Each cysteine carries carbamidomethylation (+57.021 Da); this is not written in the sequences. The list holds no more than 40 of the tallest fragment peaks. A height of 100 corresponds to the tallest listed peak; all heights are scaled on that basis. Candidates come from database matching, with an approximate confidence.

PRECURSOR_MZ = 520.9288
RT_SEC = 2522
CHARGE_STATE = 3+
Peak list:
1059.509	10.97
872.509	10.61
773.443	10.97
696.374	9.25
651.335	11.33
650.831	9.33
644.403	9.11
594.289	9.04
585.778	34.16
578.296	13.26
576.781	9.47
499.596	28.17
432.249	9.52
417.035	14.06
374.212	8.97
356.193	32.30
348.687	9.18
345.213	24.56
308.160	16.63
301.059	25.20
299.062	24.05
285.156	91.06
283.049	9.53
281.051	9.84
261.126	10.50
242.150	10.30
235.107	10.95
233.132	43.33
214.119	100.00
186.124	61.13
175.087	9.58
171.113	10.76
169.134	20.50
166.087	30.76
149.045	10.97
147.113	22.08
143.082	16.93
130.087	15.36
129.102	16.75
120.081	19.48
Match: M(ox)LIQESFHDVPTK
Confidence in the match: very high
Mods: oxidation on M1; Molecular formula: C69H109N17O22S; Theoretical neutral mass: 1559.7654 Da; Intensity explained: 33%; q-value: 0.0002; Source protein: DNA, SC012 (AO090012000964, Q2UBK2); Residues: 1-13; Taxon: Aspergillus oryzae; Order not fixed by the main ion series: M1-L2, E5-F7, H8-V10, P11-T12
Interpreted peaks: 147.113 = y1, 345.213 = y3, 696.374 = y6, 348.687 = y6++, 1059.509 = y9, 594.289 = y10++, 650.831 = y11++, 261.126 = b2, 374.212 = b3, 129.102 = y1-H2O, 130.087 = y1-NH3, 585.778 = y10-NH3++, 233.132 = a2, 499.596 = prec-CH4SO+++, 120.081 = immonium F, 651.335 = y11++ 13C

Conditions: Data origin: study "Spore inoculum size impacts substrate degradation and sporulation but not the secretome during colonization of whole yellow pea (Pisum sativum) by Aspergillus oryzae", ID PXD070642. Species listed for the study: Lathyrus oleraceus and Aspergillus oryzae RIB40. Proteolysis: trypsin. The instrument in this experiment was Orbitrap Exploris 480.